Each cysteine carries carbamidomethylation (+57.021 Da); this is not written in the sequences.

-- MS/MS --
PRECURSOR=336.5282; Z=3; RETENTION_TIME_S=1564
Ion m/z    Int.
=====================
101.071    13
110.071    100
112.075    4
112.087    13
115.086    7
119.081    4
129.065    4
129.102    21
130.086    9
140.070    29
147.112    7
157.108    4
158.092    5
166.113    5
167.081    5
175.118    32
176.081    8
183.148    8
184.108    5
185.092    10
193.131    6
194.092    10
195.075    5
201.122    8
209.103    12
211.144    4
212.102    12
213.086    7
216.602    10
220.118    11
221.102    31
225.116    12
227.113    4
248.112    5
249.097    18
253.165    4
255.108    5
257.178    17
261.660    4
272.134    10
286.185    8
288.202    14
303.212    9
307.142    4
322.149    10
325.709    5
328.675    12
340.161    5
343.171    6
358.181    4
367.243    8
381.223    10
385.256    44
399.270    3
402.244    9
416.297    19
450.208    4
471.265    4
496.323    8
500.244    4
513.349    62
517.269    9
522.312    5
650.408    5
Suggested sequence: QTQHPIRK - secure, 99%
Chemical formula: C43H74N16O12
Calculated mass: 1006.5672 Da
Precursor error: -4.4 ppm
Cleavages seen: 5 of 7
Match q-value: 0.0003
Taxon: Homo sapiens
Termini: one end was not made by the enzyme
Order taken from the database: Q1-Q3
Peak identities: 110.071: H immonium, 513.349: y4, 129.102: y1-H2O, 416.297: y3, 257.178: y4(2+), 101.071: a1, 112.087: R-NH3 immonium, 212.102: b2-H2O, 381.223: y6-NH3(2+), 130.086: y1-NH3, 303.212: y2, 286.185: y2-NH3, 367.243: internal PIR, 496.323: y4-NH3, 147.112: y1, 213.086: b2-NH3, 325.709: y5(2+), 340.161: b3-H2O, 650.408: y5, 399.270: y3-NH3

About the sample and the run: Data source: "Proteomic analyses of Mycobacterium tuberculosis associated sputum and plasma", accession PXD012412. The study covers Mycobacterium tuberculosis and Homo sapiens. Sample conditions: extract: FASP tryptic digest. The digestion used trypsin. Recorded with HCD fragmentation (instrument: Q Exactive).